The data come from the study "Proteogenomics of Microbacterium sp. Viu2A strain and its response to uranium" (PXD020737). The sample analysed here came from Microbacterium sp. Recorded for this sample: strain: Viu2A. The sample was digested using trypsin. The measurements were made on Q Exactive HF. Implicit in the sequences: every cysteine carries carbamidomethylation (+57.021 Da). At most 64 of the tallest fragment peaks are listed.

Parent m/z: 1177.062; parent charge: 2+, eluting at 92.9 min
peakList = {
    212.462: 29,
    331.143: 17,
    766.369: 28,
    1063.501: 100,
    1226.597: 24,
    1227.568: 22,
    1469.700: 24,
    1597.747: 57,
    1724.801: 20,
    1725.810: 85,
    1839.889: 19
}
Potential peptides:
#1 GQGCIIGAGALEYPAEFQGASEK (60%)
Measured neutral mass: 2352.109 Da
Matched peaks:
* 331.143 = GCI internal
* 766.369 = y7
* 1063.501 = y10
* 1724.801 = y17